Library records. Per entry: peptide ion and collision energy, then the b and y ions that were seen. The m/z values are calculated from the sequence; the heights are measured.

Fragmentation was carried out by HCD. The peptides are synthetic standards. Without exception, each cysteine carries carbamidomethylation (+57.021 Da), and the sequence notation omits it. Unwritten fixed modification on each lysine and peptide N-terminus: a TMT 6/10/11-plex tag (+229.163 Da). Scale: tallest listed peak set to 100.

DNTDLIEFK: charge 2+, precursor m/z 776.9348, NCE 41
	345.20=26 b1
	376.28=19 y1
	459.24=11 b2
	523.34=20 y2
	560.29=8 b3
	652.39=15 y3
	675.31=100 b4
	765.47=6 y4
	788.40=31 b5
	878.55=6 y5
	901.48=12 b6
	993.58=2 y6
	1030.53=9 b7
	1177.59=2 b8
	1208.67=1 y8

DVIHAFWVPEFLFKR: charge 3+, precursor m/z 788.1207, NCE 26
	175.12=14 y1
	345.20=12 b1
	347.71=11 b4++
	383.23=31 b5++
	444.27=14 b2
	456.76=60 b6++
	470.30=30 y5++
	549.80=100 b7++
	557.35=29 b3
	583.35=69 y7++
	599.33=97 b8++
	632.88=10 y8++
	694.41=19 b4
	712.38=5 b10++
	725.92=12 y9++
	765.45=20 b5
	799.46=22 y10++
	834.98=20 y11++
	842.46=4 b12++
	903.51=31 y12++
	912.51=8 b6
	939.60=5 y5
	960.05=10 y13++
	1009.58=6 y14++
	1068.64=4 y6
	1094.62=6 b14++
	1165.69=57 y7
	1197.66=10 b8
	1264.76=4 y8

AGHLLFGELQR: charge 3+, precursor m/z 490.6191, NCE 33
	120.08=6 Imm-F
	175.12=9 y1
	248.15=64 b3++
	301.21=2 b1
	303.18=2 y2
	304.69=61 b4++
	358.23=13 b2
	361.23=15 b5++
	375.20=2 y6++
	416.26=9 y3
	434.77=2 b6++
	463.28=2 b7++
	495.29=100 b3
	527.80=2 b8++
	545.30=4 y4
	602.33=31 y5
	608.37=14 b4
	721.46=2 b5
	749.39=50 y6
	862.48=19 y7
	975.56=2 y8

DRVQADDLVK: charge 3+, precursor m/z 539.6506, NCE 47
	251.15=20 b2++
	300.69=3 b3++
	345.20=16 b1
	364.72=8 b4++
	376.28=69 y1
	400.23=3 b5++
	409.74=1 y5++
	457.75=35 b6++
	475.34=41 y2
	501.30=6 b2
	515.26=100 b7++
	571.80=7 b8++
	588.43=16 y3
	600.37=11 b3
	621.34=1 b9++
	636.88=2 y9++
	703.46=7 y4
	728.43=2 b4
	799.46=1 b5
	818.48=3 y5
	889.52=1 y6
	914.49=7 b6
	1029.52=23 b7
	1116.65=1 y8
	1142.60=3 b8

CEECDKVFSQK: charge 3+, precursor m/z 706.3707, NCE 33
	376.28=17 y1
	390.20=12 b1
	504.33=8 y2
	519.24=11 b2
	591.37=19 y3
	597.88=100 y6++
	640.80=24 b6++
	648.29=11 b3
	655.40=4 y7++
	690.34=29 b7++
	735.41=13 y8++
	738.43=32 y4
	763.87=19 b8++
	799.93=13 y9++
	807.39=6 b9++
	837.50=9 y5
	864.46=14 y10++
	871.42=8 b10++
	923.34=40 b5